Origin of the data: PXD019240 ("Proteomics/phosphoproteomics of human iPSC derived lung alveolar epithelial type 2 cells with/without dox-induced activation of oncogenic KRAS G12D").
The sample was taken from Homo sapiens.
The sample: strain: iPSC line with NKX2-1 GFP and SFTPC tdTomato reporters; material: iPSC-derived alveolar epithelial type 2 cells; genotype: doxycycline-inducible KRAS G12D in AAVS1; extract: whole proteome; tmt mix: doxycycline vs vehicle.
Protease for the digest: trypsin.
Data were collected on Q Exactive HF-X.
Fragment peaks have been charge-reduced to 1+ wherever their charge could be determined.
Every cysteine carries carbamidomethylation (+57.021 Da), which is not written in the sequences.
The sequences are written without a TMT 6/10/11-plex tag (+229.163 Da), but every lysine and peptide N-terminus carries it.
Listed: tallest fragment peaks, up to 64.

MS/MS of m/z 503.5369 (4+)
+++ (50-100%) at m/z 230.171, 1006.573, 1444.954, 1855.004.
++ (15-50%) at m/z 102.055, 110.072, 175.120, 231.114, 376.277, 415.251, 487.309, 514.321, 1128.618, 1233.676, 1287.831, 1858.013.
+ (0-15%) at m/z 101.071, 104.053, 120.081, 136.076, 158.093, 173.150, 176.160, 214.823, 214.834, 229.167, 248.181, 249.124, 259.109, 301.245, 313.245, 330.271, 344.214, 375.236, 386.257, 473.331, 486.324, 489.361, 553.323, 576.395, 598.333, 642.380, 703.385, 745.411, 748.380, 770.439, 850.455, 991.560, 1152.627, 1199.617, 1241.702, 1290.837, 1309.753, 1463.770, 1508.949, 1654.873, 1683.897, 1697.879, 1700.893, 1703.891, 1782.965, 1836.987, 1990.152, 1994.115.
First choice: NAVQQLHKEMAQR (99%)
Matched intensity: 33%
Bonds covered: 8 of 12
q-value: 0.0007
From protein: Coiled-coil domain-containing protein 186 (CCDC186, Q7Z3E2)
Organism: Homo sapiens
Residues the ladder does not order: K8-Q12
Fragment assignments: 230.171 is whole tag; 415.251 is b2+; 175.120 is y1+; 110.072 is H immonium; 514.321 is b3+; 1128.618 is y7+; 102.055 is E immonium; 991.560 is y6+; 344.214 is b1+; 101.071 is Q immonium; 104.053 is M immonium; 642.380 is b4+; 1241.702 is y8+; 158.093 is y1-NH3+; 770.439 is b5+; 486.324 is a3+